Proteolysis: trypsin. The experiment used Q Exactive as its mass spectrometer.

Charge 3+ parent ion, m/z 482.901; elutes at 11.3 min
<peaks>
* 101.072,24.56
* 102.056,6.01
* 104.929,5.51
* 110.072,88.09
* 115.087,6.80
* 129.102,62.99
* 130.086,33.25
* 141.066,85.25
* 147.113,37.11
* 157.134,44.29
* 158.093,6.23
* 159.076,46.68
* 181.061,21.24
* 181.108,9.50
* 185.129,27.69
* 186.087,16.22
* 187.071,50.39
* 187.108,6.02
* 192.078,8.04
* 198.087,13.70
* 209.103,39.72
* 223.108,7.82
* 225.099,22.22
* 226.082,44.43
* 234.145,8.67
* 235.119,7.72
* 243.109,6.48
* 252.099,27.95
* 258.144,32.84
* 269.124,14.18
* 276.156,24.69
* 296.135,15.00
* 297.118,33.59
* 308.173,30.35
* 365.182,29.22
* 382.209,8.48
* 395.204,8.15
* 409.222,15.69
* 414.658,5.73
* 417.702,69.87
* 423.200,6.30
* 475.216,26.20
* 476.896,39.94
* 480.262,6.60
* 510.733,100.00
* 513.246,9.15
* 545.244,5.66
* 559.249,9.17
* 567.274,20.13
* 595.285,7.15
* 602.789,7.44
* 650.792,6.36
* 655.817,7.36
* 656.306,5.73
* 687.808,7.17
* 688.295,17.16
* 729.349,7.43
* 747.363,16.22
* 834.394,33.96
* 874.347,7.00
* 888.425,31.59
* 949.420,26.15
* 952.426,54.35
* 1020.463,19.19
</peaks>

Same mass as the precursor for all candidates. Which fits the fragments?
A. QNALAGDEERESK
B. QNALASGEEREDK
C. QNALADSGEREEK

Candidate C.

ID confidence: firm, 99%
Fragment assignments: 101.072 = a1 | 102.056 = immonium E | 129.102 = y1-H2O | 130.086 = y1-NH3 | 147.113 = y1 | 157.134 = AL-CO internal | 158.093 = NA-CO internal | 159.076 = AD-CO internal | 185.129 = AL internal | 186.087 = NA internal | 187.071 = AD internal | 225.099 = b2-H2O | 226.082 = b2-NH3 | 243.109 = b2 | 258.144 = y2-H2O | 276.156 = y2 | 296.135 = b3-H2O | 297.118 = b3-NH3 | 365.182 = y6-H2O²⁺ | 409.222 = b4-H2O | 417.702 = y7²⁺ | 475.216 = y8²⁺ | 476.896 = precursor-H2O³⁺ | 480.262 = b5-H2O | 510.733 = y9²⁺ | 567.274 = y10²⁺ | 595.285 = b6-H2O | 602.789 = y11²⁺ | 650.792 = b12²⁺ | 729.349 = y6-H2O | 747.363 = y6 | 834.394 = y7 | 949.420 = y8 | 1020.463 = y9